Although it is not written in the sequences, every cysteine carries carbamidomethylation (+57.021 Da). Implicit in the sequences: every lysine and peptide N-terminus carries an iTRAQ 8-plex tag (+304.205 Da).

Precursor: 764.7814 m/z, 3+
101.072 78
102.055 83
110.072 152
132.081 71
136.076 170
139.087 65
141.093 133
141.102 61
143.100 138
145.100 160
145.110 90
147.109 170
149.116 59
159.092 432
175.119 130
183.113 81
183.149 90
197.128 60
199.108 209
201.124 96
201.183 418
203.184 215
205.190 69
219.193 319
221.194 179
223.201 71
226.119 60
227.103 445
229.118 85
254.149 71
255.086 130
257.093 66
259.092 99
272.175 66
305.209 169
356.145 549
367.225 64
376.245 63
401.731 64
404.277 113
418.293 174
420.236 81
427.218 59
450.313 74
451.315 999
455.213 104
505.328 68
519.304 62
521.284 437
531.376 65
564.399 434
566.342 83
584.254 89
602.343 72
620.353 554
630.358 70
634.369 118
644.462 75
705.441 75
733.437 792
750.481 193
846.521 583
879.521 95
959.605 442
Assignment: TDVLILPEEVEWIK
Estimated confidence: secure
Runners-up: none found
Modified residues: only the fixed ones
Monoisotopic mass: 2291.3238 Da
Protein match: Endoplasmic reticulum aminopeptidase 1 (ERAP1, Q9NZ08)
Species: Homo sapiens
Observed mass: 2291.322 Da
Residues whose order the peaks leave open: T1-D2, P7-V10
Peak identities: 451.315 [y1+], 564.399 [y2+], 750.481 [y3+], 879.521 [y4+], 521.284 [b2+], 620.353 [b3+], 733.437 [b4+], 846.521 [b5+], 959.605 [b6+], 367.225 [y3-NH3++], 602.343 [b3-H2O+], 705.441 [a4+], 199.108 [int(PE-CO)], 201.124 [int(EV-CO)], 227.103 [int(PE)], 229.118 [int(EV)], 259.092 [int(EE)], 356.145 [int(PEE)], 455.213 [int(PEEV)], 584.254 [int(PEEVE)], 102.055 [Imm-E], 159.092 [Imm-W], 305.209 [tag ion]

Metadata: Taxon: Homo sapiens. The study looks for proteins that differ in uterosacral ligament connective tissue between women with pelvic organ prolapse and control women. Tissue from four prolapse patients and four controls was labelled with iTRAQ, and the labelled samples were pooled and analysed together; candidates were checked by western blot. Tissue ground in liquid nitrogen, extracted in SDS/DTT/Tris buffer at 95 °C with sonication, tryptic digestion, iTRAQ labelling, LC-MS/MS on a Q Exactive. Sample conditions: material: uterosacral ligament connective tissue. Digested with trypsin. Instrument for these spectra: Q Exactive.